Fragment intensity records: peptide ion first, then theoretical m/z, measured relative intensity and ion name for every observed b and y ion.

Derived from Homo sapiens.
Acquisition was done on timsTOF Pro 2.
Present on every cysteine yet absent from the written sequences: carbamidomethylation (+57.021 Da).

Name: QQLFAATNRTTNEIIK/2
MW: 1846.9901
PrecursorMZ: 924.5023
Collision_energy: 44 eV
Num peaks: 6
257.12 699 b2
260.20 999 y2
373.28 690 y3
517.28 490 b4
760.40 563 b7
1331.73 663 y12

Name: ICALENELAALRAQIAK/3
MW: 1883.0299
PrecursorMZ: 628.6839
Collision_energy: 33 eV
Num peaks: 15
331.23 428 y3
345.16 527 b3
458.24 440 b4
471.30 633 y9^2+
527.84 502 y10^2+
649.38 999 y12^2+
713.90 658 y13^2+
770.45 639 y14^2+
799.51 341 y7
805.96 744 y15^2+
870.55 720 y8
885.98 379 y16^2+
941.59 143 y9
1085.53 478 b10
1539.89 397 y14

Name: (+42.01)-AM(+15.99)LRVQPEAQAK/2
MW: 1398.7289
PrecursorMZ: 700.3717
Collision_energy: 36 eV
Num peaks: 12
346.21 351 y3
417.25 355 y4
546.29 351 y5
643.34 290 y6
757.40 999 b6
771.40 221 y7
854.46 206 b7
870.47 229 y8
983.50 217 b8
1054.54 317 b9
1182.59 240 b10
1253.63 46 b11